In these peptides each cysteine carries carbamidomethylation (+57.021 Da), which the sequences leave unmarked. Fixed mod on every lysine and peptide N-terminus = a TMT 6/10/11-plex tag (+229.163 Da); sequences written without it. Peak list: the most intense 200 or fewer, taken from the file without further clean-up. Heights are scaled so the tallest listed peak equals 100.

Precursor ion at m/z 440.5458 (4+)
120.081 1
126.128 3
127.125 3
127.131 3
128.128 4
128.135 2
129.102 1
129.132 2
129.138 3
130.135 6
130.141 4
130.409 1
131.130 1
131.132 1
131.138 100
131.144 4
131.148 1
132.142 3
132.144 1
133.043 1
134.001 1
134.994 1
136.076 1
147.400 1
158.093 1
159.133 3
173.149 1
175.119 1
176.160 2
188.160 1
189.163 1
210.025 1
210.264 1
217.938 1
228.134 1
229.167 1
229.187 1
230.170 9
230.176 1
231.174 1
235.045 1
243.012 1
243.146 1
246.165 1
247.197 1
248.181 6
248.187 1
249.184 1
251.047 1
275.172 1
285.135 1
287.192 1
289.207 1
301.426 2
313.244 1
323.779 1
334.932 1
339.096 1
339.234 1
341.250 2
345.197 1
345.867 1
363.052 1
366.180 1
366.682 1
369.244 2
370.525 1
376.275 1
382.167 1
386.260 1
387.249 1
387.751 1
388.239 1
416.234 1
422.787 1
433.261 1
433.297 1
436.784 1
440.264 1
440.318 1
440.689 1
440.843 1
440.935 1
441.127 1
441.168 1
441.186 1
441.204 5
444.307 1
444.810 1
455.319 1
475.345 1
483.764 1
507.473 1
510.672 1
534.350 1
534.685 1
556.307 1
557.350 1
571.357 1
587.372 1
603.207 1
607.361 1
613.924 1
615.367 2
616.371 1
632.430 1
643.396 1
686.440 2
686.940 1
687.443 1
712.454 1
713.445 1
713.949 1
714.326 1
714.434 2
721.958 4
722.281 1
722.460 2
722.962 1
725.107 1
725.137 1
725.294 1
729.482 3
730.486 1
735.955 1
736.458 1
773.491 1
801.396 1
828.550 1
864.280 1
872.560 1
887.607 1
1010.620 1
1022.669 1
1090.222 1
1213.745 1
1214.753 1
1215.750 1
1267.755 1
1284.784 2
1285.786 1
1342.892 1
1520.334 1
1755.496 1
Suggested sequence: GEKVPKGK (90%)
Modified residues: only the fixed ones | Calculated monoisotopic mass: 1758.1539 Da | Share of listed intensity explained: 68% | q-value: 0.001 | Organism: Mus musculus | Measured neutral mass: 1758.154 Da
Annotation:
- 126.128: reporter
- 127.125: reporter
- 127.131: reporter
- 128.128: reporter
- 128.135: reporter
- 129.132: reporter
- 129.138: reporter
- 130.135: reporter
- 130.141: reporter
- 131.132: reporter
- 131.138: reporter
- 131.144: reporter
- 131.148: reporter
- 132.142: reporter iso1
- 230.170: tag ion
- 231.174: tag ion iso1
- 287.192: b1+
- 376.275: y1+
- 387.249: b3++
- 387.751: b3++ iso1
- 388.239: a2+
- 416.234: b2+
- 433.297: y2+
- 436.784: b4++
- 444.307: y4++
- 444.810: y4++ iso1
- 773.491: b3+
- 872.560: b4+
- 887.607: y4+

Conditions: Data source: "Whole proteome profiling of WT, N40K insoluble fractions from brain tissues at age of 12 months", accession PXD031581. Sample origin: Mus musculus. Sample conditions: run type: fraction series; material: hippocampus; time: 12 months of age; extract: RIPA-insoluble fraction (8 M urea, 2% SDS); tmt mix: wild type and N40K transgenic; fraction: 25. Proteolytic enzyme: trypsin. The mass spectrometer used was Q Exactive HF, with HCD as the fragmentation method.